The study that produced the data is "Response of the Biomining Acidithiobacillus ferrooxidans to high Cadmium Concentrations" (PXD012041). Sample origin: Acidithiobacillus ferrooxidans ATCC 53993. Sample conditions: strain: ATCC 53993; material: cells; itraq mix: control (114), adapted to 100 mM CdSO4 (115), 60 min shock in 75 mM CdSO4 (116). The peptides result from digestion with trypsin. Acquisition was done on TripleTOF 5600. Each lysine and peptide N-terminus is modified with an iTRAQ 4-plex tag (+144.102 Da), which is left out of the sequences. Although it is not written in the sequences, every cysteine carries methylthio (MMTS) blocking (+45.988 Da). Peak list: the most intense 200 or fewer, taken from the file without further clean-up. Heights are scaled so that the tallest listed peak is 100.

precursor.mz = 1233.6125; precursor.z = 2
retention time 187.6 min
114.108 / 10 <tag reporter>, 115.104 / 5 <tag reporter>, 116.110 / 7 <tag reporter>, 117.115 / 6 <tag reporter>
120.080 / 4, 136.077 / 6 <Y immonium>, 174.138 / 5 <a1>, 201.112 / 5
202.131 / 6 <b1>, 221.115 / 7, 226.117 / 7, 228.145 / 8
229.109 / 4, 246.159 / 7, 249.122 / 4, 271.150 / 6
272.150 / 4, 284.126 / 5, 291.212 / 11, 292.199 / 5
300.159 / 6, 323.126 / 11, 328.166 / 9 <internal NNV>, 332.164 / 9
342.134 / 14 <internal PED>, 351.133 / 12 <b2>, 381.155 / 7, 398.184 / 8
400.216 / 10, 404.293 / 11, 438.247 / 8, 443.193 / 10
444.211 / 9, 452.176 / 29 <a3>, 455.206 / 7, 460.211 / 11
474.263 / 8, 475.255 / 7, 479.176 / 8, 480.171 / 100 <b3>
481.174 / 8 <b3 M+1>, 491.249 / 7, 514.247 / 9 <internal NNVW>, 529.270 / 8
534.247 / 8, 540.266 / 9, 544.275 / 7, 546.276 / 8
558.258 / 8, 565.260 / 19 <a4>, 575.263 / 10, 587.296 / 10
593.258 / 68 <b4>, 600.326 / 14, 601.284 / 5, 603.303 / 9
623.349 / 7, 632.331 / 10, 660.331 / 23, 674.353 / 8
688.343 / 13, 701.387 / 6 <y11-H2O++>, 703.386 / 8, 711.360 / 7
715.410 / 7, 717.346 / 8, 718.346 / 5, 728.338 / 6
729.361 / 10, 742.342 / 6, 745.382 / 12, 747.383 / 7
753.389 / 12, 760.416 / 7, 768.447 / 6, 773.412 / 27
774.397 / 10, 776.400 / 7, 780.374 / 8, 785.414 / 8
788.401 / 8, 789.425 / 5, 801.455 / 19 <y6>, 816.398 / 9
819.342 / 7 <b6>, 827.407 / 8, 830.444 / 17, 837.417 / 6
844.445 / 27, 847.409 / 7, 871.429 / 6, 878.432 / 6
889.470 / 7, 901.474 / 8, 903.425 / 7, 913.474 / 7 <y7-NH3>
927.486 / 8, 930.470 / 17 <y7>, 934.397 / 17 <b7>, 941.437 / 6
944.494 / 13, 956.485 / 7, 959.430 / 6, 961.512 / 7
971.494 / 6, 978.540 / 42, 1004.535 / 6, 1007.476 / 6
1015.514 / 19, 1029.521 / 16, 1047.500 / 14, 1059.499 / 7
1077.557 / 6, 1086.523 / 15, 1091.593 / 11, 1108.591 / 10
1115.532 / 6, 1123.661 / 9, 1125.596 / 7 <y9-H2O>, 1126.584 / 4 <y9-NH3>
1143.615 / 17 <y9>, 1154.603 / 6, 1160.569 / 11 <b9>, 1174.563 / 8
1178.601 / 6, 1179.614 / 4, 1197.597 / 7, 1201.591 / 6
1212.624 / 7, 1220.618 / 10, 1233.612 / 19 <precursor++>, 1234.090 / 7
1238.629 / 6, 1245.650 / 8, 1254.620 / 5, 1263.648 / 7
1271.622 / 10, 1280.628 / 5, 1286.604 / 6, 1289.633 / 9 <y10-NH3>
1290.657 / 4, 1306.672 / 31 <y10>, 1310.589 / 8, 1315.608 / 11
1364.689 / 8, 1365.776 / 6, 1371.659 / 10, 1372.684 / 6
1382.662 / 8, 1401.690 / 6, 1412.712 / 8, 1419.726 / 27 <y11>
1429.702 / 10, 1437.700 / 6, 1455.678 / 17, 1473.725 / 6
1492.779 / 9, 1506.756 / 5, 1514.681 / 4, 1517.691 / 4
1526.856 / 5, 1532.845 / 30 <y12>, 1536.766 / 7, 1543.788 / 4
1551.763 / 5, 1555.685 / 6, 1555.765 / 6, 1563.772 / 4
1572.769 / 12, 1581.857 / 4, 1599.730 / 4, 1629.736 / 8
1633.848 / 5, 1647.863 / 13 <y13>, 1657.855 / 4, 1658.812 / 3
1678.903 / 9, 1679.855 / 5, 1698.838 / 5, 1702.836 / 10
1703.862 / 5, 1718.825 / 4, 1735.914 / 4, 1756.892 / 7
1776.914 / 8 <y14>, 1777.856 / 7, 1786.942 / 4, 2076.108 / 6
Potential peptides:
* GCEIPEDLLYNVENNVWLR [near certain]
Calculated monoisotopic mass: 2465.1841 Da
Error: +10.7 ppm
Bonds covered: 12 of 18
Protein: Glycine cleavage system H protein (gcvH, A0A2W1KMN8)
Position in protein: 6-24
Protein's organism: Acidithiobacillus ferrooxidans
Observed mass: 2465.210 Da
Order not fixed by the main ion series: N11-V12, N14-R19